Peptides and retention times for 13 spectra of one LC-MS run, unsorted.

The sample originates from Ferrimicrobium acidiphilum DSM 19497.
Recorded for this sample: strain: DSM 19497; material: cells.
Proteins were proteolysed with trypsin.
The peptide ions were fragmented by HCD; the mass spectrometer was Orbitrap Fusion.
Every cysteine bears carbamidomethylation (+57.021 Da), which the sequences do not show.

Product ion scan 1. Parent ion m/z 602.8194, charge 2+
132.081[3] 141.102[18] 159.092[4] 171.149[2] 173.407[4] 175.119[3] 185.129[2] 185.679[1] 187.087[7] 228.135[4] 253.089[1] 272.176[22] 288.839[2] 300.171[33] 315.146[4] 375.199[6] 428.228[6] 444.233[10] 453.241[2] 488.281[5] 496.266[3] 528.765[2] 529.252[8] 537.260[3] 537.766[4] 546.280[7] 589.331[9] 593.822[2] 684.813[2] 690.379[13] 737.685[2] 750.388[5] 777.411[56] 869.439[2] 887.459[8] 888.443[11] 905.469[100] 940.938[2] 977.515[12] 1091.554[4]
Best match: LWQSTTLAER
Conf.: 99%
Fragment ions: imm(W) 159.092, y1 175.119, internal LA 185.129, a2 272.176, b2 300.171, internal WQ 315.146, y3 375.199, b3 428.228, y8-H2O++ 444.233, y8++ 453.241, y4 488.281, y9-NH3++ 537.766, y9++ 546.280, y5 589.331, y6 690.379, y7 777.411, y8-H2O 887.459, y8-NH3 888.443, y8 905.469, y9 1091.554
RT (min): 26.7

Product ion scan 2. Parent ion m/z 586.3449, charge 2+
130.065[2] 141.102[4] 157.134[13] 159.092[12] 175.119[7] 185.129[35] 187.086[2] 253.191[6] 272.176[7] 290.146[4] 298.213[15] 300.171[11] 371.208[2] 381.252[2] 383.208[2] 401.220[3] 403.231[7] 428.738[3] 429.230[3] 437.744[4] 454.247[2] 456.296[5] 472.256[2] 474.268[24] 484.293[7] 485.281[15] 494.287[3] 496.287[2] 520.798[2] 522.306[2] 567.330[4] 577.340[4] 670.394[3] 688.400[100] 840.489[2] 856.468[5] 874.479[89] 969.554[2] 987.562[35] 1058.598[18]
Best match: LALWTLALDR
Conf.: 99%
Fragment ions: a2 157.134, imm(W) 159.092, y1 175.119, b2 185.129, internal LW-CO 272.176, y2 290.146, b3 298.213, internal LW 300.171, internal ALW 371.208, internal LWT-H2O 383.208, internal LWT 401.220, y3 403.231, y7-H2O++ 428.738, y7-NH3++ 429.230, y7++ 437.744, a4 456.296, internal ALWT 472.256, y4 474.268, b4 484.293, y8-H2O++ 485.281, y8++ 494.287, y9-H2O++ 520.798, b5-H2O 567.330, p-H2O++ 577.340, y6-H2O 670.394, y6 688.400, y7-H2O 856.468, y7 874.479, y8-H2O 969.554, y8 987.562, y9 1058.598
RT (min): 42.4

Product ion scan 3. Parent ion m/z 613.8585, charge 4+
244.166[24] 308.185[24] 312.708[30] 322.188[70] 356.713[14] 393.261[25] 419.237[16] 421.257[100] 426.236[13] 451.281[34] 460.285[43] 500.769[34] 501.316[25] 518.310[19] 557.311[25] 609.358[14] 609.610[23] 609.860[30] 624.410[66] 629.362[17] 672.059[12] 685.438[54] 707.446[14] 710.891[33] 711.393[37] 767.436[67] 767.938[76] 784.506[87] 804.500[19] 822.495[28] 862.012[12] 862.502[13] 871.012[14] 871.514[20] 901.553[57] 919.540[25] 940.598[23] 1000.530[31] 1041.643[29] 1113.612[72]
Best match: IAHVPPPPPTHLYIPPTPIGLPK
Conf.: 99%
Fragment ions: y2 244.166, b6++ 308.185, y6++ 312.708, b3 322.188, b7++ 356.713, a4 393.261, b4 421.257, y9-H2O++ 451.281, y9++ 460.285, b5 518.310, p-H2O++++ 609.358, p-NH3++++ 609.610, p-NH3++++ 13C 609.860, y6 624.410, b12++ 629.362, y7-H2O 707.446, b13++ 710.891, b13++ 13C 711.393, b14++ 767.436, b14++ 13C 767.938, y8-H2O 804.500, y16-H2O++ 862.012, y16-NH3++ 862.502, y16++ 871.012, y16++ 13C 871.514, y9-H2O 901.553, y17++ 919.540
Further peaks fit a co-eluting peptide: SVTGVVALGAVVR/2 at m/z 614.37, with y5 501.316, y7 685.438, y8 784.506, y10 940.598, y11 1041.643
RT (min): 36.9

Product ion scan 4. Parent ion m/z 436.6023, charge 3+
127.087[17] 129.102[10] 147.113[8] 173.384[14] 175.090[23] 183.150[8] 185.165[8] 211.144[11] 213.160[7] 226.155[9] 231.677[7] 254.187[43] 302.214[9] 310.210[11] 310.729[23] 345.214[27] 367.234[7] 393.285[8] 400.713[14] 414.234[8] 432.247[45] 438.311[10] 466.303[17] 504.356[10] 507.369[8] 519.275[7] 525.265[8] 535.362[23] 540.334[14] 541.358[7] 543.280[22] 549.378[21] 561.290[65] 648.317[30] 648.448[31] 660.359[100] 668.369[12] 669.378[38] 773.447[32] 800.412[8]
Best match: PKPLVIVESPTK
Conf.: 99%
Fragment ions: y1-H2O 129.102, y1 147.113, internal PL-CO 183.150, internal LV-CO 185.165, internal PL 211.144, internal LV 213.160, b2 226.155, y3 345.214, y4-H2O 414.234, y4 432.247, internal KPLV 438.311, a5 507.369, b5 535.362, y5-H2O 543.280, y5 561.290, b6 648.448, y6 660.359, y7 773.447
RT (min): 24.0

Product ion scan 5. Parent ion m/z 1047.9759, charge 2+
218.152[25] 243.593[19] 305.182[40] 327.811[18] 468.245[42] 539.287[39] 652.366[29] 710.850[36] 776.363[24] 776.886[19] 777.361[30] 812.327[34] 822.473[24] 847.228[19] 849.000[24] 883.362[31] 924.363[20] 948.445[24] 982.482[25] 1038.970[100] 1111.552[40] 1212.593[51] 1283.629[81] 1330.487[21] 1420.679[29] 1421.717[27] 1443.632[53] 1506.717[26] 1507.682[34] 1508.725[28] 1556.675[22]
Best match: EALDDMHATECGILAYSAK
Conf.: 99%
Fragment ions: y2 218.152, y3 305.182, y4 468.245, y5 539.287, y6 652.366, y13++ 710.850, y14++ 776.363, b7 812.327, y8 822.473, b8 883.362, p-H2O++ 1038.970, y10 1111.552, y11 1212.593, y12 1283.629, b12 1330.487, y13 1420.679, b14 1556.675
RT (min): 33.0

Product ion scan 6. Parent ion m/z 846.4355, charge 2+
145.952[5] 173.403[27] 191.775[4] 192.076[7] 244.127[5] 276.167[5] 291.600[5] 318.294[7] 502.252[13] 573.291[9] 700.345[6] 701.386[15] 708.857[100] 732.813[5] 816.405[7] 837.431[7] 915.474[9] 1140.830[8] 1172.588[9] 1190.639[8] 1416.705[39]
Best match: FKPFDQIDKAPEEK
Conf.: 99%
Fragment ions: b2 276.167, y4 502.252, y5 573.291, b12-NH3++ 700.345, y6 701.386, b12++ 708.857, y7 816.405, p-H2O++ 837.431, y10 1172.588, b10 1190.639, b12 1416.705
RT (min): 26.1

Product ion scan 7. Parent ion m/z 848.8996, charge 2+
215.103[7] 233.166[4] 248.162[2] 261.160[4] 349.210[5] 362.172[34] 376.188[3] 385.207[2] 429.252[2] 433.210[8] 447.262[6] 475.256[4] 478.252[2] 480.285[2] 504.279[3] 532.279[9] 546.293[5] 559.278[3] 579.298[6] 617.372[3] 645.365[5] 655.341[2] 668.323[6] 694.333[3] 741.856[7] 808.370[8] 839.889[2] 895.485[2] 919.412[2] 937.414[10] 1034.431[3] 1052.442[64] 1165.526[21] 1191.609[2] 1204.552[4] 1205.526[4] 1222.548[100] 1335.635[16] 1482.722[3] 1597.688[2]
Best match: VDFLGIDENDTETTK
Conf.: 99%
Fragment ions: b2 215.103, internal FL-CO 233.166, y2 248.162, internal FL 261.160, y3 349.210, b3 362.172, internal DFL 376.188, internal DFLG 433.210, a4 447.262, b4 475.256, y4 478.252, b5 532.279, y5 579.298, a6 617.372, b6 645.365, y12++ 668.323, y6 694.333, y13++ 741.856, y7 808.370, p-H2O++ 839.889, y8-H2O 919.412, y8 937.414, y9-H2O 1034.431, y9 1052.442, y10 1165.526, y11-NH3 1205.526, y11 1222.548, y12 1335.635
RT (min): 35.2

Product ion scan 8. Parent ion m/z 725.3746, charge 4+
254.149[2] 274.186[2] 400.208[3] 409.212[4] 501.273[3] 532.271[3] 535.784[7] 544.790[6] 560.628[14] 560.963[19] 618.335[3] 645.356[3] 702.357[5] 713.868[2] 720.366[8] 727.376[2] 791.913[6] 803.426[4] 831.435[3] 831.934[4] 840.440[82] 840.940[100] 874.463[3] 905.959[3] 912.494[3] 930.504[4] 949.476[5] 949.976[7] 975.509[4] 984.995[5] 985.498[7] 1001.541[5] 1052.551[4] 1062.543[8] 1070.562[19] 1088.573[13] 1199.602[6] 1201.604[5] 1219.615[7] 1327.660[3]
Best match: EGISHPVPIASMPGVVQHSTASAIEEVR
Conf.: 99%
Fragment ions: internal PGV 254.149, y2 274.186, b8-H2O++ 400.208, b8++ 409.212, b10++ 501.273, y4 532.271, b11-H2O++ 535.784, b11++ 544.790, y16+++ 560.628, y16+++ 13C 560.963, internal PGVVQH 618.335, y5 645.356, b7-H2O 702.357, y13++ 713.868, b7 720.366, y15++ 791.913, y7 803.426, y16-H2O++ 831.435, y16-H2O++ 13C 831.934, y16++ 840.440, y16++ 13C 840.940, y8 874.463, y17++ 905.959, b9-H2O 912.494, b9 930.504, y18++ 949.476, y18++ 13C 949.976, y9 975.509, y19++ 984.995, y19++ 13C 985.498, b10 1001.541, y10 1062.543, b11-H2O 1070.562, b11 1088.573, y11 1199.602, b12-H2O 1201.604, b12 1219.615, y12 1327.660
RT (min): 32.7

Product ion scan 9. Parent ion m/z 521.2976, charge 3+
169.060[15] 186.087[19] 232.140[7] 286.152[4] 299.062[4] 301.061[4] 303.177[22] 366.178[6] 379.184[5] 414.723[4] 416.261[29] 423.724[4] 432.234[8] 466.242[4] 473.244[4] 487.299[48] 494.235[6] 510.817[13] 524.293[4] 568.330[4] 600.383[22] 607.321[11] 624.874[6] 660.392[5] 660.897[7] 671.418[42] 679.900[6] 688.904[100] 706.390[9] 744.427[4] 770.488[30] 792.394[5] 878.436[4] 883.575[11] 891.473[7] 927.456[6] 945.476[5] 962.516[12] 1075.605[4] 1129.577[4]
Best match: GQGALDHLVALALAGR
Conf.: 99%
Fragment ions: b2-NH3 169.060, b2 186.087, y2 232.140, y3-NH3 286.152, y3 303.177, internal LDH 366.178, y4 416.261, b10-NH3++ 473.244, y5 487.299, y10++ 510.817, y11++ 568.330, y6 600.383, y12++ 624.874, y13++ 660.392, y13++ 13C 660.897, y7 671.418, y14-H2O++ 679.900, y14++ 688.904, y15-NH3++ 744.427, y8 770.488, b8 792.394, y9 883.575, b9 891.473, b10-NH3 945.476
RT (min): 42.9

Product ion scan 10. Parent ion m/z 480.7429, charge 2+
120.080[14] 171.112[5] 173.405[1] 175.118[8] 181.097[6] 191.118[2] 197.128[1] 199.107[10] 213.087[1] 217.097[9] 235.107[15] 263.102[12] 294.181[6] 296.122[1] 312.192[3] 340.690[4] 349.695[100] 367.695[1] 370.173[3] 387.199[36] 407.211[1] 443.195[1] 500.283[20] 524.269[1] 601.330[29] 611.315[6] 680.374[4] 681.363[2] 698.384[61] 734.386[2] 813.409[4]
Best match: FDPTIPDR
Conf.: 99%
Fragment ions: imm(F) 120.080, internal PT-CO 171.112, y1 175.118, internal PT-H2O 181.097, internal PT 199.107, internal DP 213.087, a2 235.107, b2 263.102, internal PTI-H2O 294.181, internal PTI 312.192, y6-H2O++ 340.690, y6++ 349.695, y3-NH3 370.173, y3 387.199, y7++ 407.211, b4-H2O 443.195, y4 500.283, internal PTIPD 524.269, y5 601.330, y6-H2O 680.374, y6-NH3 681.363, y6 698.384, y7 813.409
RT (min): 26.7

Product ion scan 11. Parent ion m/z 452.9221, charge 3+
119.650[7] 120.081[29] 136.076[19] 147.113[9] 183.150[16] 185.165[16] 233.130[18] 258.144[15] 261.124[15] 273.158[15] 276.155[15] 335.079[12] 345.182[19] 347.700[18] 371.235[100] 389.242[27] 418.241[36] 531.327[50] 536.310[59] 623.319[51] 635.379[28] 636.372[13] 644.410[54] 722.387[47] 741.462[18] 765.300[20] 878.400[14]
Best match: LSHDLGVVFIEK
Conf.: 99%
Fragment ions: imm(F) 120.081, y1 147.113, y2-H2O 258.144, y2 276.155, y3 389.242, y4 536.310, b6 623.319, y5 635.379, b7 722.387
Further peaks fit a co-eluting peptide: YPLIGSVR/2 at m/z 452.77, with b2 261.124, y4 418.241, y5 531.327, y6 644.410, y7 741.462
RT (min): 30.7

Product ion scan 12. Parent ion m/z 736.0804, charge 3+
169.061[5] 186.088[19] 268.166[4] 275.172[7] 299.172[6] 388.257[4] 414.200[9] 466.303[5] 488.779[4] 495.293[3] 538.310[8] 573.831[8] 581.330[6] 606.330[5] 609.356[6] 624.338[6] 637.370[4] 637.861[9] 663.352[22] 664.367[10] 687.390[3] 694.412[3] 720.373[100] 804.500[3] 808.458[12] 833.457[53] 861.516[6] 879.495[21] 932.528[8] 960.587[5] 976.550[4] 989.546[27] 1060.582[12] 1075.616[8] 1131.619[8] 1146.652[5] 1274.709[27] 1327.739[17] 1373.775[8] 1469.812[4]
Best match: GQIDPIIAAPVAAGVLGGSMLGAK
Conf.: 99%
Fragment ions: b2-NH3 169.061, b2 186.088, internal APV 268.166, y3 275.172, b3 299.172, y4 388.257, b4 414.200, internal PIIAA 466.303, internal PVAAGV 495.293, y6 606.330, b6 624.338, y7 663.352, y8 720.373, b8 808.458, y9 833.457, b9 879.495, y10 932.528, b10 976.550, y11 989.546, y12 1060.582, b11 1075.616, y13 1131.619, b12 1146.652, b14 1274.709, y15 1327.739, b15 1373.775, y17 1469.812
RT (min): 45.5

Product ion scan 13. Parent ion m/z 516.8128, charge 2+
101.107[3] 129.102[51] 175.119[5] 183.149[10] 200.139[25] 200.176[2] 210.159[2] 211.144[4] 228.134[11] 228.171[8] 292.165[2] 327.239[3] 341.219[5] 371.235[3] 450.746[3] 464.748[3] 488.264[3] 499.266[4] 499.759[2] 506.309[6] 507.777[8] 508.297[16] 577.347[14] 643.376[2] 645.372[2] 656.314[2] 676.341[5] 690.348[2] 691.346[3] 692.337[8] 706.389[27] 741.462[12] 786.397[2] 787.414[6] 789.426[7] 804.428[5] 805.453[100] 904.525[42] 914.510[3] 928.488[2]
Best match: KVVEAFLAR
Conf.: 99%
Fragment ions: a1 101.107, y1 175.119, a2 200.176, b2-H2O 210.159, b2-NH3 211.144, b2 228.171, b3 327.239, y4 506.309, p-NH3++ 508.297, y5 577.347, y6 706.389, y7 805.453, y8 904.525
RT (min): 24.2